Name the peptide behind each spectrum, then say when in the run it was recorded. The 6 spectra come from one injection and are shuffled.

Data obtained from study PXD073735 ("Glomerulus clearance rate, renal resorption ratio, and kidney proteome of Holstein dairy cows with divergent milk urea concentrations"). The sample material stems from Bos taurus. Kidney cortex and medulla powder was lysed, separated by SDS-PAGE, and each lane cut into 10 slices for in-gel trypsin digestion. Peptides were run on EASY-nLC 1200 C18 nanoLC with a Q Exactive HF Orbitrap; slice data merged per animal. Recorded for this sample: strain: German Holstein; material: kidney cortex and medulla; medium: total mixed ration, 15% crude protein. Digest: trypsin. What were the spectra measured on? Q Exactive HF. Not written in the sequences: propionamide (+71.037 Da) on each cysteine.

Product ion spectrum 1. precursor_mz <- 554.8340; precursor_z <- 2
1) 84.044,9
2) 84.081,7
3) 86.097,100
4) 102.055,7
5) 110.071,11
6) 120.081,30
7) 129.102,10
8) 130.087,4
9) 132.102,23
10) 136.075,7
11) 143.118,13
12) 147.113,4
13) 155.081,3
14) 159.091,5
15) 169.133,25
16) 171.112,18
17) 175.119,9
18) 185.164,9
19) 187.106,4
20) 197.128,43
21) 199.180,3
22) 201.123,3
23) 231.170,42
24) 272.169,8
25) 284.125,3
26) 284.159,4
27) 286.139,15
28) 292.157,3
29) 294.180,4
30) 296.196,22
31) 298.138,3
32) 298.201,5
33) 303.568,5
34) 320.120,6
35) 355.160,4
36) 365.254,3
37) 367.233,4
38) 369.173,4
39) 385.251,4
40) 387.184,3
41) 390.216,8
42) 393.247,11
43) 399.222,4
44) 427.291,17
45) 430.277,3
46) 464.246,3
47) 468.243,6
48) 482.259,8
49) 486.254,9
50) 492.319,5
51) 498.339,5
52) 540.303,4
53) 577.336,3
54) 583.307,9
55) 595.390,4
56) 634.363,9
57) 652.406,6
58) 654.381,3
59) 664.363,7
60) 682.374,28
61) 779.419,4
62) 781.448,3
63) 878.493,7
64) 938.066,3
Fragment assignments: 86.097 imm(L/I), 132.102 y1, 143.118 a2, 169.133 int PV-28, 171.112 b2, 197.128 int PV, 201.123 int LS, 231.170 y2, 284.159 int SPV, 286.139 b3, 294.180 int PVP, 296.196 int VPV, 387.184 int ADLS, 393.247 int PVPV, 399.222 b4, 427.291 y4, 468.243 b5-18, 486.254 b5, 492.319 int PVPVV, 583.307 b6, 654.381 a7, 664.363 b7-18, 682.374 b7, 878.493 b9
Ranking:
  VADLSPVPVVL, high, 99%
RT (min): 80.6

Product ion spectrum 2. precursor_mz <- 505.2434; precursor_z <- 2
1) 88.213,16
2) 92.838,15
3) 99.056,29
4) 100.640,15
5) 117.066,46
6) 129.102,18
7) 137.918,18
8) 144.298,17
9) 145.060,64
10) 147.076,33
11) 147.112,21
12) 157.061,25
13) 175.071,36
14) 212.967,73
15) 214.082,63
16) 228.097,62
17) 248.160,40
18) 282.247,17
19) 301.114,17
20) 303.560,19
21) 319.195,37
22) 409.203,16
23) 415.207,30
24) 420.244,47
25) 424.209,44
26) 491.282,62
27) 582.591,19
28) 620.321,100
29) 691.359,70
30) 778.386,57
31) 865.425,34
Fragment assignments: 117.066 a2, 129.102 y1-18, 145.060 b2, 147.076 int SS-28, 147.112 y1, 157.061 int SS-18, 175.071 int SS, 214.082 b3-18, 248.160 y2, 301.114 b4-18, 319.195 y3, 420.244 y4, 424.209 y9-18^2, 491.282 y5, 620.321 y6, 691.359 y7, 778.386 y8, 865.425 y9
Ranking:
  GSSSAEATATK, high, 99%
RT (min): 4.5

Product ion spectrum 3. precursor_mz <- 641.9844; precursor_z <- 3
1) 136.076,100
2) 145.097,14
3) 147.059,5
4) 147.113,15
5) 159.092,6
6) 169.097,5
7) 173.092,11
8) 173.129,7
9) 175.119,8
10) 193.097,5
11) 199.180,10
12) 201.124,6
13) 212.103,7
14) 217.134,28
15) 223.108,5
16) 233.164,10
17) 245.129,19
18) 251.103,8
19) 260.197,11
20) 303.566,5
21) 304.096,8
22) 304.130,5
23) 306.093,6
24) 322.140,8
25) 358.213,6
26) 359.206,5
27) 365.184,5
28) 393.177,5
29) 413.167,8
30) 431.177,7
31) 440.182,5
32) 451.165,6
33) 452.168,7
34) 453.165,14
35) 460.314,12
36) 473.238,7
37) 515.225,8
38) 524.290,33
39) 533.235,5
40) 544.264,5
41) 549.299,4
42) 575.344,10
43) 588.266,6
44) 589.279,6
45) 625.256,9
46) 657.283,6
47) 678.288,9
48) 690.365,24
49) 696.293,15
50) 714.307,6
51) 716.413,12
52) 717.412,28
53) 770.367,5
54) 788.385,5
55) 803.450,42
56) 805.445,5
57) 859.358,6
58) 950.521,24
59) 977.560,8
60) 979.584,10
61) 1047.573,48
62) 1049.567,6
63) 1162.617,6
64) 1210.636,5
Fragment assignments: 136.076 imm(Y), 145.097 a2, 147.113 y1, 173.092 b2, 173.129 int SI-28, 201.124 int SI, 212.103 b3-18, 217.134 int PF-28, 223.108 int YS-28, 245.129 int PF, 251.103 int YS, 260.197 y2, 304.130 int TGY-18, 322.140 int TGY, 358.213 int PFL, 365.184 a4, 393.177 b4, 431.177 int LDDS, 460.314 y4, 473.238 int PFLD, 524.290 y9^2, 575.344 y5, 588.266 int PFLDD, 625.256 b6-18, 690.365 y6, 696.293 b7-18, 714.307 b7, 803.450 y7, 859.358 b8-18, 950.521 y8, 1047.573 y9, 1210.636 y10
Ranking:
  ATGYSYAYPFLDDSIIK, high, 99%
RT (min): 79.5

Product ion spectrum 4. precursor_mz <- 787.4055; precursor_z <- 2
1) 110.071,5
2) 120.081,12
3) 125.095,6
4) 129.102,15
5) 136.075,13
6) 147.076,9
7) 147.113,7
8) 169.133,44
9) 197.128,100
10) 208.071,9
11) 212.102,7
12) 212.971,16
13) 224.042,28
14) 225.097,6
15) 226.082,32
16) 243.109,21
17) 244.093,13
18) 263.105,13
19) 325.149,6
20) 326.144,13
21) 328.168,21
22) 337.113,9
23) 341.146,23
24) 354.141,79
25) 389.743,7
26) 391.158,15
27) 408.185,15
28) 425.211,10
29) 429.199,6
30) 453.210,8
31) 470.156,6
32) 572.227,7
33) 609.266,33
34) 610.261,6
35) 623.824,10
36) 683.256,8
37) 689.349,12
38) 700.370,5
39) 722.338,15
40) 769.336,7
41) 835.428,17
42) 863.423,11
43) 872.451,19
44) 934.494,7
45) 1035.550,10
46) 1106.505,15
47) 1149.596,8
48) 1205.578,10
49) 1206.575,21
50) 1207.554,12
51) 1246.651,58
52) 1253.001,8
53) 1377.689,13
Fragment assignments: 129.102 y1-18, 147.113 y1, 169.133 a2, 197.128 b2, 212.102 int PN, 328.168 b3, 391.158 y3-17, 408.185 y3, 609.266 y6, 623.824 y12^2, 689.349 y13^2, 722.338 y7, 835.428 y8, 934.494 y9, 1035.550 y10, 1149.596 y11, 1246.651 y12, 1377.689 y13
Ranking:
  PVMPNTVLIGGSSCK, high, 99%
RT (min): 54.1

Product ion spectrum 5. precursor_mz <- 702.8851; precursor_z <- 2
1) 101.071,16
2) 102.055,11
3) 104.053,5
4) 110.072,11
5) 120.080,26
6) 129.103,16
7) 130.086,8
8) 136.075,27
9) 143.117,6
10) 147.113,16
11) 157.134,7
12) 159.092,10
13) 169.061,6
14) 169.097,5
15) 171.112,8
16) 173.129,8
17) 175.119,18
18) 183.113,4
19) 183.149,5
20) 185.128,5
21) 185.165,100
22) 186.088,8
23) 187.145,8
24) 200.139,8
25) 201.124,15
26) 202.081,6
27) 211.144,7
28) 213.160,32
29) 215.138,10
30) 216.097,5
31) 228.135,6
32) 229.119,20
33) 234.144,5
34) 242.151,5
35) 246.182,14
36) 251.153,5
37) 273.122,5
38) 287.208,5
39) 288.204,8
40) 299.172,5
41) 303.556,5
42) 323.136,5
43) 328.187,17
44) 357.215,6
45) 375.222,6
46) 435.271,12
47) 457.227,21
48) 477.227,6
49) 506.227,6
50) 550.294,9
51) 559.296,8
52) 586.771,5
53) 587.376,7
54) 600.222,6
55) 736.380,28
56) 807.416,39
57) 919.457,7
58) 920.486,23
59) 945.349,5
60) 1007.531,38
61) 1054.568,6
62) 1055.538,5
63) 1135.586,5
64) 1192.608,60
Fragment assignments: 101.071 imm(Q), 120.080 imm(F), 143.117 int IG-28, 157.134 int LA-28, 159.092 imm(W), 171.112 int IG, 173.129 int SL-28, 175.119 y1, 183.113 int SL-18, 185.128 int LA, 185.165 a2, 186.088 int GQ, 201.124 int SL, 213.160 b2, 216.097 int QS, 273.122 int GQS, 288.204 y2, 299.172 int IGQ, 435.271 y3, 550.294 y4, 559.296 y9-18^2, 736.380 y5, 807.416 y6, 920.486 y7, 1007.531 y8, 1135.586 y9, 1192.608 y10
Ranking:
  VIGQSLAWDFIR, high, 99%
RT (min): 79.3

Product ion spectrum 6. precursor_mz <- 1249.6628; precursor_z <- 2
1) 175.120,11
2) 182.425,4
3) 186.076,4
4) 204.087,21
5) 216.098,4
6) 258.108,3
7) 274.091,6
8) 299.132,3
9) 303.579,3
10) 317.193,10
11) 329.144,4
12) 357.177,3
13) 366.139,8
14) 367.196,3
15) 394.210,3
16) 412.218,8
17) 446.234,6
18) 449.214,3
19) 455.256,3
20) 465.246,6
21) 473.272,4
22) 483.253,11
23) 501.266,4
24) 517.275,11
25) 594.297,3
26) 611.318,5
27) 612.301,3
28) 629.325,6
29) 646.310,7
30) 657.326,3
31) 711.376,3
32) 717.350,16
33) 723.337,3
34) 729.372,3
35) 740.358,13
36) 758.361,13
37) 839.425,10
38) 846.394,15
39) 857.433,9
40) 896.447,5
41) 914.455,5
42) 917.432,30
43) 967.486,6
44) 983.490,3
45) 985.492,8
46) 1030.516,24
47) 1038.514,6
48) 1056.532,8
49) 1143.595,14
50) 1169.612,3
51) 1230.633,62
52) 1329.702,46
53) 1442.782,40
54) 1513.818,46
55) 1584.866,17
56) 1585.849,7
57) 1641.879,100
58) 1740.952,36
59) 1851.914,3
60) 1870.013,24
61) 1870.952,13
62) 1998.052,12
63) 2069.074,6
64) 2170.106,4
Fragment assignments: 175.120 y1, 216.098 b3, 258.108 int QE, 317.193 y3, 329.144 int AQE, 357.177 int QEV, 412.218 b5-18, 446.234 y4, 473.272 a6, 483.253 b6-18, 501.266 b6, 517.275 y5, 611.318 b7-18, 612.301 b7-17, 629.325 b7, 646.310 y6, 717.350 y7, 740.358 b8-18, 758.361 b8, 839.425 b9-18, 846.394 y8, 857.433 b9, 896.447 b10-18, 914.455 b10, 917.432 y9, 967.486 b11-18, 985.492 b11, 1030.516 y10, 1038.514 b12-18, 1056.532 b12, 1143.595 y11, 1169.612 b13, 1230.633 y12, 1329.702 y13, 1442.782 y14, 1513.818 y15, 1584.866 y16, 1641.879 y17, 1740.952 y18, 1870.013 y19, 1998.052 y20, 2069.074 y21, 2170.106 y22
Ranking:
  AGSLTAQEVGAALVSLLAEAEAEAAR, high, 99%
RT (min): 89.2